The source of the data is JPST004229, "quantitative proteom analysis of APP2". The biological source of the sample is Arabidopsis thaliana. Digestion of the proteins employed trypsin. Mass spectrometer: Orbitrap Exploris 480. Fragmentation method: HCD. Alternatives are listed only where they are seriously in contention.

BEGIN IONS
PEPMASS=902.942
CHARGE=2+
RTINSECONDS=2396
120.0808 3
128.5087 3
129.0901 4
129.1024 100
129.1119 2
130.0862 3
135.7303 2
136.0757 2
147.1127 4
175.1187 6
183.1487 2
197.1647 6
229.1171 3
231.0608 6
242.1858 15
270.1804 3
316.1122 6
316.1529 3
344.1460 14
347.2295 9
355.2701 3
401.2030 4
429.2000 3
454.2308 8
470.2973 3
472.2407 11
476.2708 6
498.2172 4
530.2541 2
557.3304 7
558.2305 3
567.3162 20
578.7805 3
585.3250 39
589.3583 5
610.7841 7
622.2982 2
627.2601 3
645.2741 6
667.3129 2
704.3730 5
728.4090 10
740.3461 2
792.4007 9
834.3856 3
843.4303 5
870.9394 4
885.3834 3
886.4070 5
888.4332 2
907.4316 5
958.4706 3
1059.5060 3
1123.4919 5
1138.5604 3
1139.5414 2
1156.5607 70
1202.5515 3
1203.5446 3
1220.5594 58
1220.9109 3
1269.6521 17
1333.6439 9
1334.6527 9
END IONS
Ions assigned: 1156.5607: y(11)-CH4SO+; 1220.5594: y(11)+; 585.3250: b(5)+; 567.3162: b(5)-H2O+; 1269.6521: y(12)-CH4SO+; 344.1460: b(3)+; 472.2407: b(4)+; 728.4090: y(7)-CH4SO+; 1334.6527: y(12)+ iso1; 792.4007: y(7)+; 1333.6439: y(12)+; 454.2308: b(4)-H2O+; 557.3304: a(5)+; 610.7841: y(11)++; 175.1187: y(1)+; 231.0608: b(2)+; 843.4303: y(8)-CH4SO+; 907.4316: y(8)+; 870.9394: p-CH4SO++; 1059.5060: y(10)-CH4SO+; 355.2701: int. LKL; 316.1529: a(3)+; 1203.5446: y(11)-H2O+ iso1; 470.2973: int. DLKL; 578.7805: y(11)-CH4SO++; 1202.5515: y(11)-H2O+; 622.2982: y(5)+; 129.1119: immonium R
Best hit: DDLKLPTDDGLTAQM(ox)R
Estimated confidence: high, 99%
Modified residues: oxidation on M15
Formula: C74H125N21O29S
Monoisotopic mass: 1803.8673 Da
Matched intensity: 59%
Neutral mass: 1803.869 Da
Order not shown by the fragments: P6-D8, G10-L11, T12-M15